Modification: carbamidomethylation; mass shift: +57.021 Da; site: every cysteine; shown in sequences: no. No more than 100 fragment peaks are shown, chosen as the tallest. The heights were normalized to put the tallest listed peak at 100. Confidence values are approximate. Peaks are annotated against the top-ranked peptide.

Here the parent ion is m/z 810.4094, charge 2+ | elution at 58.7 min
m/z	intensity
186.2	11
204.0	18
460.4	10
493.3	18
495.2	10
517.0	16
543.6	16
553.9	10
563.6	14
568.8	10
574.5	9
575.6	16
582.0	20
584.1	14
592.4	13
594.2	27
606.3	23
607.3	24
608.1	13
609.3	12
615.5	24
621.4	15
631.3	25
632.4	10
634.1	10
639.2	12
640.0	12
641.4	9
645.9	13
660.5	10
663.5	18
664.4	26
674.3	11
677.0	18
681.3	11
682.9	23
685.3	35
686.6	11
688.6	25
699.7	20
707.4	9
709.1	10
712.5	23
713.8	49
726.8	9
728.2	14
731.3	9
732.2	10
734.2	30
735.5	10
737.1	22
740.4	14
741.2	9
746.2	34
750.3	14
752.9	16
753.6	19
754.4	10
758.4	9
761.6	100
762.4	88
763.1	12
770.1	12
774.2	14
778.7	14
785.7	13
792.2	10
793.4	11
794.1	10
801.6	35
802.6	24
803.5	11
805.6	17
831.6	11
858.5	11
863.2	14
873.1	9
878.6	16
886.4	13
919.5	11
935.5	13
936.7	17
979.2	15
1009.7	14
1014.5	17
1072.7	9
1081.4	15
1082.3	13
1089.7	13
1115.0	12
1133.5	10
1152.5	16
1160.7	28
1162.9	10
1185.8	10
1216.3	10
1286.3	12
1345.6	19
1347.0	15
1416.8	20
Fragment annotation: {"460.4": "y4+", "685.3": "y7+", "886.4": "y10+", "1014.5": "y12+", "493.3": "b4+", "606.3": "b5+", "663.5": "b6+", "734.2": "b7+", "878.6": "b9+", "935.5": "b10+", "1089.7": "b12+", "1160.7": "b13+", "1345.6": "b15+", "801.6": "precursor-H2O++"}
ID: HELLLGAGSGPGAGQQQ (confidence 99%)
Molecular formula: C68H110N22O24
Mass error: -1.3 ppm
Backbone bonds with an ion: 9 of 16
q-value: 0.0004
Protein: U5 small nuclear ribonucleoprotein 40 kDa protein (SNRNP40, Q96DI7)
Residues: 22-38
Neutral mass: 1618.804 Da
Cleavage: one end was not made by the enzyme
Order taken from the database: H1-L4, G8-S9, P11-G12, G14-Q15

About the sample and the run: The material is from Homo sapiens. Experimental condition: strain: HEK293 Flp-In T-REx; material: centrosome-nucleus complexes; extract: streptavidin pull-down (BioID). Protease used: trypsin. Spectra were recorded on Orbitrap Fusion using CID fragmentation. Fragment tolerance: 0.5 m/z.